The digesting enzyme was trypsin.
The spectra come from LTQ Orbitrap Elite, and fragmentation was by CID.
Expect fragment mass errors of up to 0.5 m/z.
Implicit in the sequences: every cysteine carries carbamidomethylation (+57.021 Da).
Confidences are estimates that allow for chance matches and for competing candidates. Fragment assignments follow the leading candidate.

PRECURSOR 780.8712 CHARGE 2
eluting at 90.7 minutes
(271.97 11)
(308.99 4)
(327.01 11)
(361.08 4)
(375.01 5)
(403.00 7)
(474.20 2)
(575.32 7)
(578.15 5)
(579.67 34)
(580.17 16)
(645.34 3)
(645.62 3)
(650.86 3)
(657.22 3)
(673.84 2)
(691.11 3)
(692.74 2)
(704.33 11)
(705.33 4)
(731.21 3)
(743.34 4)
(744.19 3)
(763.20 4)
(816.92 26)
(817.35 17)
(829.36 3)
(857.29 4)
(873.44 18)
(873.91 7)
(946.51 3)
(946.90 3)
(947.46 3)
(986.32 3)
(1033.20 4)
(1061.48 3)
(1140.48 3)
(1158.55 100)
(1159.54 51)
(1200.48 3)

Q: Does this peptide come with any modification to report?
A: No.

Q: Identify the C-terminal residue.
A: Arginine (R)

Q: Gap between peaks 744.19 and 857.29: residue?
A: The step is 113.10; leucine or isoleucine (L/I) has residue mass 113.08 and matches it.

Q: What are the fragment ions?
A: 361.08 y2, 474.20 y3, 575.32 y4, 704.33 y5, 817.35 y6, 946.51 y7, 1061.48 y8, 1158.55 y9, 579.67 y9^2+, 645.34 y10^2+, 673.84 y11^2+, 731.21 y12^2+, 271.97 b3, 403.00 b4, 744.19 b7, 857.29 b8, 986.32 b9, 1200.48 b11, 1140.48 y9-H2O, 375.01 a4, 829.36 a8, 705.33 y5 isotope, 1159.54 y9 isotope

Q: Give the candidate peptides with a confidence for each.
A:
* VDGMPDEIETLWR, 0.99